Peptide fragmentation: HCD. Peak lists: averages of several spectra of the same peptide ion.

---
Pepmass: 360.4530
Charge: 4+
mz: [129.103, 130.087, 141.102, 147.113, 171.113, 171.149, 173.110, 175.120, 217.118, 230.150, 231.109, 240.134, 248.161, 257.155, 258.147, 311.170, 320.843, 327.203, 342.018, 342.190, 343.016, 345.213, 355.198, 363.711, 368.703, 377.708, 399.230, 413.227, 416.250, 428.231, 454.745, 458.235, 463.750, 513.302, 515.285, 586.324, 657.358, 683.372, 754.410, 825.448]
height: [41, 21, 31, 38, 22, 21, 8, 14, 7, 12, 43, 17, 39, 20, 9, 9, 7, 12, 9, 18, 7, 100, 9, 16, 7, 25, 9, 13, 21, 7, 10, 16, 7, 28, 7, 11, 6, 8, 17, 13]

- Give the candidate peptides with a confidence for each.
  KKEEPAAATPAPTK
Posterior probability: 0.99
Alternative assignments: none close

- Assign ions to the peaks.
  129.103: b2^2, 130.087: y1-17, 147.113: y1, 173.110: y3^2, 230.150: y2-18, 240.134: internal PAA, 248.161: y2, 257.155: y5^2, 258.147: b4^2, 311.170: internal PAAA, 327.203: y3-18, 342.190: b6^2, 345.213: y3, 368.703: b7-18^2, 377.708: b7^2, 413.227: b8^2, 416.250: y4, 454.745: b9-18^2, 463.750: b9^2, 513.302: y5, 515.285: b4, 683.372: b6, 754.410: b7, 825.448: b8

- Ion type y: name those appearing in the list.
  y1, y2, y3, y4 and y5.

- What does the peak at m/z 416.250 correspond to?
  m/z 416.250 corresponds to y4, i.e. the last 4 residues (APTK), charge 1+.

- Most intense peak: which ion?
  The ion y3 accounts for m/z 345.213: the last 3 residues (PTK), charge 1+.

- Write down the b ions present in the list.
  b2, b4, b6, b7, b8 and b9.